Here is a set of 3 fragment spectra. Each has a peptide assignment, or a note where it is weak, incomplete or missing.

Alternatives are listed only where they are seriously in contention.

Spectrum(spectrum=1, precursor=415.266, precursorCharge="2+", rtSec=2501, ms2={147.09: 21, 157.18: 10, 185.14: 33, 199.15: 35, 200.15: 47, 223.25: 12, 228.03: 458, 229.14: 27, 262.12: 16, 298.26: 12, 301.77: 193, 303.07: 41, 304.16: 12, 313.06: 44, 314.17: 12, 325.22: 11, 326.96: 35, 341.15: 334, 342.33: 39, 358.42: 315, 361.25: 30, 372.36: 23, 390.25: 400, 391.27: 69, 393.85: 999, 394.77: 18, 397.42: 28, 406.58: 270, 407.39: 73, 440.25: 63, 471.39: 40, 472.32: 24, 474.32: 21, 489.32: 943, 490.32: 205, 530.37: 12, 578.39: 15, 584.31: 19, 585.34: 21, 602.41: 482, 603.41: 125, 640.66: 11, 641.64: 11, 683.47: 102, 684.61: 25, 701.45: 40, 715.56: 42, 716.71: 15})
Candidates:
* [Carbamyl]-ALLVSRK, good
Elemental formula: C36H68N12O10
Explained intensity: 72%
Backbone bonds with an ion: 6 of 6
Taxon: Bacillus subtilis
Peak identities:
y1: 147.09
a2: 200.15
b2: 228.03
y5++: 301.77
y2: 303.07
b3: 341.15
y6++: 358.42
y3: 390.25
y3 13C: 391.27
prec-H2O++: 406.58
b4: 440.25
y4-H2O: 471.39
y4: 489.32
y4 13C: 490.32
y5-NH3: 585.34
y5: 602.41
y5 13C: 603.41
b6: 683.47
b6 13C: 684.61
y6: 715.56
y6 13C: 716.71

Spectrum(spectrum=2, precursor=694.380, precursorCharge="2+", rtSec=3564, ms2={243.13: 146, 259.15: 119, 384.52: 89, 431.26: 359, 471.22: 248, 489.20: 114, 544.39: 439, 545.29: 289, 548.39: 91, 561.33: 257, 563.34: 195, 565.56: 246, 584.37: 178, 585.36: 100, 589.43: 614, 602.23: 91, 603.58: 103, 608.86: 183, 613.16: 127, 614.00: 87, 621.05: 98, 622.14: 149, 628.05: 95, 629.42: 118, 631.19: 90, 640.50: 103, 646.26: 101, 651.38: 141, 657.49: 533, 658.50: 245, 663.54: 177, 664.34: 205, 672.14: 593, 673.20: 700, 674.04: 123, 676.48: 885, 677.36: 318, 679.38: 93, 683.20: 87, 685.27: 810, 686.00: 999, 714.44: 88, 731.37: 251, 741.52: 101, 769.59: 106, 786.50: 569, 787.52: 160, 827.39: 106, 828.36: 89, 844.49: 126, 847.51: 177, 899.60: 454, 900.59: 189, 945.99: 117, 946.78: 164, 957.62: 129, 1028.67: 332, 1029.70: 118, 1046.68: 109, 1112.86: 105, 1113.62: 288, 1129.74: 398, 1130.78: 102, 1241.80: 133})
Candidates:
* [Carbamidomethyl]-SNTELELLRQK, tentative
Peak identities:
b2: 259.15
y3: 431.26
b4-H2O: 471.22
b4: 489.20
y4: 544.39
y9++: 565.56
b5-H2O: 584.37
b5: 602.23
y5: 657.49
y5 13C: 658.50
prec-H2O++: 685.27
b6: 731.37
y6: 786.50
y6 13C: 787.52
b7-NH3: 827.39
b7: 844.49
y7: 899.60
y7 13C: 900.59
b8: 957.62
y8: 1028.67
y8 13C: 1029.70
b9: 1113.62
y9: 1129.74
y9 13C: 1130.78
b10: 1241.80

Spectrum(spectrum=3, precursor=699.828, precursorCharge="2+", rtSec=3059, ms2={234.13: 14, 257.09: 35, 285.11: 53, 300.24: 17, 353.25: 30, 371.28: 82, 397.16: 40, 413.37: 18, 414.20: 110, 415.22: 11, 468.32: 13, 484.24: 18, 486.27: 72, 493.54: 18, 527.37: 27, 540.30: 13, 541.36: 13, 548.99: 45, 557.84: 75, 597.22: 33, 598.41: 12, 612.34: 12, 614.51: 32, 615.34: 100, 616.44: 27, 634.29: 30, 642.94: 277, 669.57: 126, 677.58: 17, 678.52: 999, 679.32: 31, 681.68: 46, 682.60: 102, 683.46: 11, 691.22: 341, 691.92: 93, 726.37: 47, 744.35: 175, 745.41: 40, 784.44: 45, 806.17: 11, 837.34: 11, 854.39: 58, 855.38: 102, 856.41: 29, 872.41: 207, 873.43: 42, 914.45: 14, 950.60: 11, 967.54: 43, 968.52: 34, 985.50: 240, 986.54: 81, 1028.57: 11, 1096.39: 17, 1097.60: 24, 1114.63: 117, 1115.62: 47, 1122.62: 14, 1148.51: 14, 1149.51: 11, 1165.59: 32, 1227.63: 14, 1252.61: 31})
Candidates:
* [Carbamyl]-AGLELQEEDHSK, good
Elemental formula: C57H91N17O24
Explained intensity: 60%
Backbone bonds with an ion: 11 of 11
Taxon: Bacillus subtilis
Peak identities:
y2: 234.13
a3: 257.09
b3: 285.11
y3-H2O: 353.25
y3: 371.28
b4: 414.20
b4 13C: 415.22
y4: 486.27
b5: 527.37
y9++: 557.84
y5-H2O: 597.22
y5-H2O 13C: 598.41
y10++: 614.51
y5: 615.34
y5 13C: 616.44
y11++: 642.94
prec-H2O++: 691.22
y6-H2O: 726.37
y6: 744.35
y6 13C: 745.41
b7: 784.44
y7-H2O: 854.39
y7-NH3: 855.38
y7-NH3 13C: 856.41
y7: 872.41
y7 13C: 873.43
y8-H2O: 967.54
y8: 985.50
y8 13C: 986.54
y9-NH3: 1097.60
y9: 1114.63
y9 13C: 1115.62
b10: 1165.59
b11: 1252.61

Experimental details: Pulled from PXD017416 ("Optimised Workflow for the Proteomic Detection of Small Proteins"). Organism(s): Bacillus subtilis subsp. subtilis str. 168. Recorded for this sample: strain: 168 trp+; material: cells; extract: Lys-C digest; method: LTQ Orbitrap Elite, CID. Fragmentation mode: CID. The fragment scans are low resolution (about ±0.5 m/z).